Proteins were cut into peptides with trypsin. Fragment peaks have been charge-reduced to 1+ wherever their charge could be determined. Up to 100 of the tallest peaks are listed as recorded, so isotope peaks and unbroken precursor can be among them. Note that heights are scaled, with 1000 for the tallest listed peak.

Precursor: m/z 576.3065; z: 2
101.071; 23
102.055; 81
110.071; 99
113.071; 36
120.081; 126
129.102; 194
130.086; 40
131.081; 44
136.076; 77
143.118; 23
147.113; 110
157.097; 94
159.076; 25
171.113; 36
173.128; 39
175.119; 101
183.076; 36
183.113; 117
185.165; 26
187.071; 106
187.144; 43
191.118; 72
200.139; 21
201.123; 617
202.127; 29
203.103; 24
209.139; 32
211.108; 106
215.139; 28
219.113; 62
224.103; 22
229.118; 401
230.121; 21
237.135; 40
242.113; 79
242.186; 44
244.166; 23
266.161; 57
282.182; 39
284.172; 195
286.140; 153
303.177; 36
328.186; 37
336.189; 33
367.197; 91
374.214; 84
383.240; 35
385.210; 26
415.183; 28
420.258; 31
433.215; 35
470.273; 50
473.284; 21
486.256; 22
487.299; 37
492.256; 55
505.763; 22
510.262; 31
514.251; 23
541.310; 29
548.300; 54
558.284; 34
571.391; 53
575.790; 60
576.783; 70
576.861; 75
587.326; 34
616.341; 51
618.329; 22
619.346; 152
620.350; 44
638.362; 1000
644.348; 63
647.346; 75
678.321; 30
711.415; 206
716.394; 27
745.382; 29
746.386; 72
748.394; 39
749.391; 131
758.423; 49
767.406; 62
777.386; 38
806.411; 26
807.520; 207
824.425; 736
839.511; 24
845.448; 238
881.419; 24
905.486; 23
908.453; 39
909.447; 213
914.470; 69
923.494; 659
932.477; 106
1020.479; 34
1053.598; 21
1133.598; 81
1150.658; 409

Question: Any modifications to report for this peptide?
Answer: No, none.

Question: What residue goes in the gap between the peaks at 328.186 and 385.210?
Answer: For a gap of 57.024, the match is glycine (G), with residue mass 57.021.

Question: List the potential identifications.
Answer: EVVGEPASVHK
Posterior probability: 99%
Alternatives: none

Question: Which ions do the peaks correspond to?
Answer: a1 = 102.055 | imm(H) = 110.071 | y1-H2O = 129.102 | y1-NH3 = 130.086 | internal AS-CO = 131.081 | y1 = 147.113 | internal VG = 157.097 | internal AS = 159.076 | internal GE = 187.071 | a2 = 201.123 | a2 isotope = 202.127 | internal VH-CO = 209.139 | b2-H2O = 211.108 | b2 = 229.118 | b2 isotope = 230.121 | internal VH = 237.135 | y2-H2O = 266.161 | y2 = 284.172 | internal VGE = 286.140 | b3 = 328.186 | b4-H2O = 367.197 | y3 = 383.240 | b4 = 385.210 | y4 = 470.273 | a5 = 486.256 | internal PASVH = 492.256 | b5 = 514.251 | y5 = 541.310 | y6 = 638.362 | y7-H2O = 749.391 | y7 = 767.406 | y8-H2O = 806.411 | y8 = 824.425 | y9-H2O = 905.486 | y9 = 923.494

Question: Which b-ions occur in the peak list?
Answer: b2, b3, b4 and b5.

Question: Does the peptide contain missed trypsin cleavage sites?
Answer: No missed sites.